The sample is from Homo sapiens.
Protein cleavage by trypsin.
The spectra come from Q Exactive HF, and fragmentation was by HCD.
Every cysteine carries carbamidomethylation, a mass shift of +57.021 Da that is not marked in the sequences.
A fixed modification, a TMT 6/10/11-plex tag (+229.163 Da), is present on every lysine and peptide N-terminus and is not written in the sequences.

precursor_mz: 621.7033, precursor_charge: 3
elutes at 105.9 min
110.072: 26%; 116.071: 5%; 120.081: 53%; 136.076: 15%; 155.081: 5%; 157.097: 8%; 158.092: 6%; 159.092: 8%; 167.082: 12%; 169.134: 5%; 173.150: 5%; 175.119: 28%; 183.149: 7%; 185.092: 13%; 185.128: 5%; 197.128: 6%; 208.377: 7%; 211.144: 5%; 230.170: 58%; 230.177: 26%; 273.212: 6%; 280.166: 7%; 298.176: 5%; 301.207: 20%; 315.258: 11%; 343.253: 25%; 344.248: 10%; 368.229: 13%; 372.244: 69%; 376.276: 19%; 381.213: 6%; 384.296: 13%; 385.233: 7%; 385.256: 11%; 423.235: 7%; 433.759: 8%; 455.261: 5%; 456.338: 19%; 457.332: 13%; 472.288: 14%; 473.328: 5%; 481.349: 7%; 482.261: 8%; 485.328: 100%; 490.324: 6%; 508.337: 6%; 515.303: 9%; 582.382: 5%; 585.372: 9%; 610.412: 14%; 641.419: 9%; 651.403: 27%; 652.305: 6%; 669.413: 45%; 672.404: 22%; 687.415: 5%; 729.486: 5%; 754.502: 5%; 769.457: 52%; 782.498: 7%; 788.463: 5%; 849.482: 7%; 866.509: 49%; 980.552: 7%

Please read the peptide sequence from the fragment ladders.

The neutral mass is 1862.088 Da for the 3+ precursor at m/z 621.7033.

For the y series, read from the C-terminus and start from water plus a proton (19.018):
y1 175.119: +156.101 = R
y3 385.256: +210.137 = possibly L/I + P
y4 472.288: +87.032 = S
y5 585.372: +113.084 = L/I
y6 672.404: +87.032 = S
y7 769.457: +97.053 = P
y8 866.509: +97.052 = P
y9 980.552: +114.043 = N
Whole peptide (MH+) minus the last y ion: 882.54 = a gap of unknown composition

The b-ion series, read from the N-terminus, with a start of 1.007 (one proton):
b1 301.207: +300.200 = A with the terminal +229.16
b2 372.244: +71.037 = A
b3 485.328: +113.084 = L/I
b4 582.382: +97.054 = P
b5 669.413: +87.031 = S
b6 782.498: +113.085 = L/I

Joining the ladders at b 782.498 and y 980.552: 101.05 = T

So far the sequence reads AALPSLTNPPSLS[gap 210.137]R, with masses in place of the unread parts. L = Leu or Ile.

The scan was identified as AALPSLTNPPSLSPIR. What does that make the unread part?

- PI: calculated 210.137, observed 210.137
Peptide mass: 1862.083 Da (calculated).

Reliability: high
Identified fragments: 485.328 [b3]; 372.244 [b2]; 230.170 [cleaved tag]; 769.457 [y7]; 866.509 [y8]; 669.413 [b5]; 175.119 [y1]; 651.403 [b5-H2O]; 672.404 [y6]; 301.207 [b1]; 472.288 [y4]; 457.332 [a3]; 185.092 [PS internal]; 368.229 [y3-NH3]; 167.082 [PS-H2O internal]; 385.256 [y3]; 344.248 [a2]; 585.372 [y5]; 641.419 [a5]; 433.759 [y8^2]; 157.097 [PS-CO internal]; 482.261 [PPSLS internal]; 183.149 [LP-CO internal]; 385.233 [y7^2]; 782.498 [b6]; 849.482 [y8-NH3]; 280.166 [LPS-H2O internal]; 980.552 [y9]; 158.092 [y1-NH3]; 273.212 [a1]; 754.502 [a6]; 298.176 [LPS internal]; 185.128 [AL internal]; 211.144 [LP internal]; 582.382 [b4]; 455.261 [y4-NH3]